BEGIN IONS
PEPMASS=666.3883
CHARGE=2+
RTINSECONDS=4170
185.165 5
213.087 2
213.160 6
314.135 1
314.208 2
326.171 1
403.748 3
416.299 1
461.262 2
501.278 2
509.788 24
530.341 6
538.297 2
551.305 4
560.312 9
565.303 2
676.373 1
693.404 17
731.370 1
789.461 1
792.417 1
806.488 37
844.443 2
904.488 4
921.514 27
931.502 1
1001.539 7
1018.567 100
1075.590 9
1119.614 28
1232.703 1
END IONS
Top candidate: VLTPDLYNKLR (confidence 99%)
Mass error: +0.9 ppm; Explained intensity: 94%; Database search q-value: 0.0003; Protein: Creatine kinase M-type (Ckm, P07310); Protein positions: 33-43
Fragment matches: y3 = 416.299, y4 = 530.341, y5 = 693.404, y6 = 806.488, y6(2+) = 403.748, y7 = 921.514, y7(2+) = 461.262, y8 = 1018.567, y8(2+) = 509.788, y9 = 1119.614, y9(2+) = 560.312, y10 = 1232.703, b2 = 213.160, b3 = 314.208, y5-17 = 676.373, y6-17 = 789.461, y7-17 = 904.488, y8-17 = 1001.539, y8-17(2+) = 501.278, y9-18(2+) = 551.305, a2 = 185.165, internal PD = 213.087, internal TPD = 314.135, internal PDL = 326.171, internal PDLYNK = 731.370

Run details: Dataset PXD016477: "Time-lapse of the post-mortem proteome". The biological material was derived from Mus musculus. Conditions of this sample: strain: CBB6F1; material: mandible (dentary); genotype: wild type; treatment: post-mortem at 21 °C; time: 24 h post-mortem. Proteins were proteolysed with trypsin. MS instrument: Q Exactive.